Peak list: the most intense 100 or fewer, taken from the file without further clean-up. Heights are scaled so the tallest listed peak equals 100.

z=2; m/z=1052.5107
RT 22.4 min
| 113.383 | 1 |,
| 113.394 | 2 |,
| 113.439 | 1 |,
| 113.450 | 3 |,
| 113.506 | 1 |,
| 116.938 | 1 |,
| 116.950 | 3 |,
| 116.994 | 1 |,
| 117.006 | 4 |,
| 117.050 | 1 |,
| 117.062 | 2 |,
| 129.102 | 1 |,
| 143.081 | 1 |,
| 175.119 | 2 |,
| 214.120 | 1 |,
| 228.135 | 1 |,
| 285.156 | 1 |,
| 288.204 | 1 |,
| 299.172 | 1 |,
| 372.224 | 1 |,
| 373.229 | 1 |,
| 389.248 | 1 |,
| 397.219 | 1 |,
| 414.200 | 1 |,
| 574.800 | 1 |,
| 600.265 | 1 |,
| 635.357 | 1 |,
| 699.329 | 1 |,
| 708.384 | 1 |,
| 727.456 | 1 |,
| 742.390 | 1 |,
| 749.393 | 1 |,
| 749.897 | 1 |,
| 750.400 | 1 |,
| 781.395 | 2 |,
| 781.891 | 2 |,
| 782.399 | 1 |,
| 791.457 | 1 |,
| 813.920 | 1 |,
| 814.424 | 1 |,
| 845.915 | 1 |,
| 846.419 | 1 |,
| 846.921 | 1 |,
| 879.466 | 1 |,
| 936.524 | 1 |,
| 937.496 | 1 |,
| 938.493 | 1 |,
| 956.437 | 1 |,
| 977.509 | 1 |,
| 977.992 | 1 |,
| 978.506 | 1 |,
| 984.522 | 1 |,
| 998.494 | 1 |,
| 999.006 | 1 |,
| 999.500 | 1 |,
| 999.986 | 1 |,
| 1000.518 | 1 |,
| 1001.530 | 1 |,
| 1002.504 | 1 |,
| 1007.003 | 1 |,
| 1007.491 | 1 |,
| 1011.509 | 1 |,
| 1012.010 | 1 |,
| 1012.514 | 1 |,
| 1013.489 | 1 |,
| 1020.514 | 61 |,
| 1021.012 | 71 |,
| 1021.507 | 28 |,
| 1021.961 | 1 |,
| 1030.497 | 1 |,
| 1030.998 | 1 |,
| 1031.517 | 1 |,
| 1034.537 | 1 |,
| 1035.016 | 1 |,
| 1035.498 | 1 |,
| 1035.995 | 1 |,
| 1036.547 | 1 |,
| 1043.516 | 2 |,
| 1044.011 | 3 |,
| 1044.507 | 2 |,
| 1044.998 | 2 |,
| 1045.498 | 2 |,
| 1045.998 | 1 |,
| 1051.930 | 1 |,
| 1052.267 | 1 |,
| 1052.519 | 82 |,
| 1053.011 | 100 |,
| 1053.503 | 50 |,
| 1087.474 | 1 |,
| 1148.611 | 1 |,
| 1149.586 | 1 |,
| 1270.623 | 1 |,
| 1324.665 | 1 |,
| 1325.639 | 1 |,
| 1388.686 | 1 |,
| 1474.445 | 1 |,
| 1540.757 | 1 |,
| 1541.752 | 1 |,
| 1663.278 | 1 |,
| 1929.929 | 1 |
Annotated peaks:
* 175.119 = y(1)
* 288.204 = y(2)
* 389.248 = y(3)
* 635.357 = y(5)
* 791.457 = y(6)
* 574.800 = y(9)²⁺
* 781.395 = y(13)²⁺
* 845.915 = y(14)²⁺
* 143.081 = b(2)
* 214.120 = b(3)
* 285.156 = b(4)
* 414.200 = b(5)
* 600.265 = b(7)
* 699.329 = b(8)
* 956.437 = b(10)
* 1087.474 = b(11)
* 372.224 = y(3)-NH3
* 727.456 = y(6)-CH4SO
* 1000.518 = y(8)-NH3
* 749.393 = y(13)-CH4SO²⁺
* 813.920 = y(14)-CH4SO²⁺
* 1020.514 = precursor-CH4SO²⁺
* 1043.516 = precursor-H2O²⁺
* 749.897 = y(13)-CH4SO²⁺ M+1
* 750.400 = y(13)-CH4SO²⁺ M+2
* 781.891 = y(13)²⁺ M+1
* 782.399 = y(13)²⁺ M+2
* 814.424 = y(14)-CH4SO²⁺ M+1
* 846.419 = y(14)²⁺ M+1
* 846.921 = y(14)²⁺ M+2
* 1001.530 = y(8)-NH3 M+1
* 1021.012 = precursor-CH4SO²⁺ M+1
* 1021.507 = precursor-CH4SO²⁺ M+2
* 1044.011 = precursor-H2O²⁺ M+1
* 1044.507 = precursor-H2O²⁺ M+2
Matches:
- AAAAEEGVQEMPERVM(ox)TIR (prob. 0.80)
- AAAAEEGVQEM(ox)PERVMTIR (prob. 0.10)
The fragments leave the site open.
Observed mass: 2103.007 Da

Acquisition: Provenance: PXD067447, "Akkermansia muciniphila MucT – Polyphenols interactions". This sample is of Akkermansia muciniphila ATCC BAA-835 origin. Sample conditions: strain: MucT (ATCC BAA-835); material: cells; medium: basal medium; treatment: vehicle control; time: 21 h. For digestion, trypsin was used. The spectra come from Orbitrap Exploris 480, and fragmentation was by HCD.